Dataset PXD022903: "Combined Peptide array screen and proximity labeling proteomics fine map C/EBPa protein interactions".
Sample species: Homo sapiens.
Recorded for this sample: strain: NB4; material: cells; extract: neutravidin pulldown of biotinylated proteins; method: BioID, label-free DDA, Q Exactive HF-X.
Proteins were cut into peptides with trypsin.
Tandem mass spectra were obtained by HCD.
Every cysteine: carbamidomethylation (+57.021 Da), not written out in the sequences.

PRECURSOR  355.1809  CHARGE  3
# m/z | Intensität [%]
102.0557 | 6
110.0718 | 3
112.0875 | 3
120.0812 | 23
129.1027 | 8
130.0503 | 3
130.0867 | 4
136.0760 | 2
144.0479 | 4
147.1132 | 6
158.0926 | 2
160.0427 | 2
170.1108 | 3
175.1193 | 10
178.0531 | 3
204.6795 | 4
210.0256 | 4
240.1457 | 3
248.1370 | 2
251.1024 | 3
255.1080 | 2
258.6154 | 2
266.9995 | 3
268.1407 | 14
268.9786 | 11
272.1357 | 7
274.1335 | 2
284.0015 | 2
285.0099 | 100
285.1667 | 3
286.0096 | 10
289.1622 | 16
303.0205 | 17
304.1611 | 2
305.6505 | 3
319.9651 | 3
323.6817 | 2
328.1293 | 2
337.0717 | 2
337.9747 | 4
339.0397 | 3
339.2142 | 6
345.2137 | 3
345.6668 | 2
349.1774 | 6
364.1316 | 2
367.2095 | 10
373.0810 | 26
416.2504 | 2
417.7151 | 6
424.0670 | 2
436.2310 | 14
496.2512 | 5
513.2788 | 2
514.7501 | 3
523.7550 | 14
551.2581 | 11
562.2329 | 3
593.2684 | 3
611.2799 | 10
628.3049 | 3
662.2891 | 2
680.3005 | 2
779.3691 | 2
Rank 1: QRVEDFNR (almost certain)
Modifications: none
Elemental formula: C44H70N16O15
Theoretical neutral mass: 1062.5207 Da
Mass error: +0.2 ppm
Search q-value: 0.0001
Protein: Protein FAM32A (FAM32A, Q9Y421)
Protein positions: 87-94
Residues whose order the peaks leave open: Q1-R2
Explained peaks:
- y1, 175.1193
- y2, 289.1622
- y3, 436.2310
- y4, 551.2581
- y5, 680.3005
- y6, 779.3691
- b2, 285.1667
- b4, 513.2788
- b5, 628.3049
- y1-NH3, 158.0926
- y2-NH3, 272.1357
- y5-H2O, 662.2891
- b2-NH3, 268.1407
- b3-NH3, 367.2095
- b4-NH3, 496.2512
- b4-H2O++, 248.1370
- b5-NH3, 611.2799
- b5-H2O++, 305.6505
- precursor-H2O+++, 349.1774
- Imm-E, 102.0557
- Imm-R-NH3, 112.0875
- Imm-F, 120.0812